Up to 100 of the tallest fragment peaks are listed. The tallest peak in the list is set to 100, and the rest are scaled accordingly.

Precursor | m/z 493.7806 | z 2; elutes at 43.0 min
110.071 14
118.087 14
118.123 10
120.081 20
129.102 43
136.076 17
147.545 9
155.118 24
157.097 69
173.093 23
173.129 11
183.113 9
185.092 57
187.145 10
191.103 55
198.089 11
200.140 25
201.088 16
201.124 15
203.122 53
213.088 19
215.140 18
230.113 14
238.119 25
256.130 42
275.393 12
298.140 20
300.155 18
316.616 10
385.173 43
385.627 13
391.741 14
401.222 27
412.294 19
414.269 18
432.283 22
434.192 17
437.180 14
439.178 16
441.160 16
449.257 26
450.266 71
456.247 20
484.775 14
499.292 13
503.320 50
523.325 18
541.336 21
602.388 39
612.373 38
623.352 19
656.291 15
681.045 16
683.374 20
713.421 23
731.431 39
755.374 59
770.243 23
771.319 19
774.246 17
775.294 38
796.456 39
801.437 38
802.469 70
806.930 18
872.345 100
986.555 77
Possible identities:
- SPAEVAKITA | 99%
Modified residues: none; Elemental formula: C43H75N11O15; Calculated mass: 985.5444 Da; Intensity explained: 51%; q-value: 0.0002; From protein: Nuclear receptor coactivator 3 (NCOA3, Q9Y6Q9); Protein positions: 694-703; Residues the ladder does not order: none
Interpreted peaks: 157.097 (a2); 173.093 (y2-H2O); 185.092 (b2); 187.145 (IT-CO internal); 191.103 (y2); 200.140 (AK internal); 201.088 (AE internal); 215.140 (IT internal); 238.119 (b3-H2O); 256.130 (b3); 298.140 (PAE internal); 300.155 (AEV internal); 385.173 (b4); 412.294 (VAKI internal); 414.269 (y4-H2O); 432.283 (y4); 449.257 (b9^2); 450.266 (y9^2); 484.775 (parent-H2O^2); 503.320 (y5); 602.388 (y6); 683.374 (b7); 713.421 (y7-H2O); 731.431 (y7); 796.456 (b8); 802.469 (y8); 986.555 (parent)

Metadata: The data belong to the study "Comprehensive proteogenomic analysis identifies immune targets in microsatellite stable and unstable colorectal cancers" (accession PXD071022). Sample origin: Homo sapiens. The sample: material: primary tumor tissue (large intestine); clinical group: mucinous adenocarcinoma; extract: HLA class I peptides (W6/32 immunoprecipitation). Take into account that no protease digestion was applied to these peptides. MS used: Orbitrap Ascend.